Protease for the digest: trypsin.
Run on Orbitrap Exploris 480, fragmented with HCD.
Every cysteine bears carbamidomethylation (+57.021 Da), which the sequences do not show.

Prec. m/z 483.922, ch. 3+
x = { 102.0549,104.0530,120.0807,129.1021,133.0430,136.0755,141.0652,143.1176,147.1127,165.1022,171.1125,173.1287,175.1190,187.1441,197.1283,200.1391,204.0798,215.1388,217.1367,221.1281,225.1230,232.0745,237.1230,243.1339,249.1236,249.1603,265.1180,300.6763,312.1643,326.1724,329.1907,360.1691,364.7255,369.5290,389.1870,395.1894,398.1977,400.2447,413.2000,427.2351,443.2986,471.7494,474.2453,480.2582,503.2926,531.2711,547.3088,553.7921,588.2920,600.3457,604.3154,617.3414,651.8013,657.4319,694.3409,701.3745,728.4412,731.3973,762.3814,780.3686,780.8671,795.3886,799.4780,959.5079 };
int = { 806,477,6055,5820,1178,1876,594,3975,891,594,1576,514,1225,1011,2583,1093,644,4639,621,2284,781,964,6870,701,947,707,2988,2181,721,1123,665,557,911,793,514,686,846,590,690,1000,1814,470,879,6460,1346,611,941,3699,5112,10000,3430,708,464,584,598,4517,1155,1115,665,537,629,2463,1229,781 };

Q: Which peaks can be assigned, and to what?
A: 175.12 [y1] | 503.29 [y5] | 600.35 [y6] | 300.68 [y6(2+)] | 728.44 [y7] | 364.73 [y7(2+)] | 799.48 [y8] | 400.24 [y8(2+)] | 959.51 [y9] | 480.26 [y9(2+)] | 553.79 [y10(2+)] | 369.53 [y10(3+)] | 604.32 [y11(2+)] | 243.13 [b2] | 471.75 [y9-NH3(2+)] | 225.12 [b2-H2O] | 326.17 [b3-H2O] | 102.05 [a1] | 215.14 [a2] | 200.14 [int. AK] | 204.08 [int. CA-CO] | 221.13 [int. TF-CO] | 232.07 [int. CA] | 249.12 [int. TF] | 360.17 [int. CAK] | 120.08 [immonium F] | 133.04 [immonium C(cam)]

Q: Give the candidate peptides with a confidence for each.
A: ELTFCAKPGATVR
Posterior probability: 99%